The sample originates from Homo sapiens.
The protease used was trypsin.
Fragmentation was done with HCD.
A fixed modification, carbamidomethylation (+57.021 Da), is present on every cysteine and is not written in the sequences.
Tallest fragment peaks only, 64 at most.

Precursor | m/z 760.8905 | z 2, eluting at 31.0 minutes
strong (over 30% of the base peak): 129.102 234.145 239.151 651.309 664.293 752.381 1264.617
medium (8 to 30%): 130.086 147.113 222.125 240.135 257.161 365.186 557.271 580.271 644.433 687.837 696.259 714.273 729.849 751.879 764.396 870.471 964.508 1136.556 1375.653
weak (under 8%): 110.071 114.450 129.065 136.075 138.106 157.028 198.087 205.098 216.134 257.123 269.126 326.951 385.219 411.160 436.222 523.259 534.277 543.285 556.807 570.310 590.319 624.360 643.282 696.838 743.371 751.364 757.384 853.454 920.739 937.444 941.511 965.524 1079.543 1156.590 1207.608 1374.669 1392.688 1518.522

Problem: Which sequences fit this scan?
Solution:
1) KQGAGDSLIAGSAMSK (99%)

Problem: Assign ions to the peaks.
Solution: {"y1 +K": 147.113, "y2 +S": 234.145, "y3 +M": 365.186, "y4 +A": 436.222, "y5 +S": 523.259, "y6 +G": 580.271, "y7 +A": 651.309, "y8 +I": 764.396, "y10 +SL": 964.508, "y11 +D": 1079.543, "y12 +G": 1136.556, "y13 +A": 1207.608, "y14 +G": 1264.617, "y15 +Q": 1392.688, "y15++": 696.838, "b2 +KQ": 257.161, "b4 +GA": 385.219, "b6 +GD": 557.271, "b8 +SL": 757.384, "b9 +I": 870.471, "b10 +A": 941.511, "b12++ +GS": 543.285, "b13 +A": 1156.590, "b15 +MS": 1374.669, "b15++": 687.837, "y1-H2O": 129.102, "y1-NH3": 130.086, "y2-H2O": 216.134, "y15-NH3": 1375.653, "b2-H2O": 239.151, "b2-NH3": 240.135, "b9-NH3": 853.454, "b12-H2O++": 534.277, "parent-H2O++": 751.879, "parent-NH3++": 752.381, "internal GA": 129.065, "internal QGA": 257.123}

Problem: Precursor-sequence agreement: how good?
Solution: The error is 0.0 ppm relative to the theoretical m/z of 760.8905.

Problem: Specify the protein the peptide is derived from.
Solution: Cancer/testis antigen family 45 member A1 (CT45A1, Q5HYN5), residues 39 to 54; the same sequence is also encoded elsewhere (other genes: 8).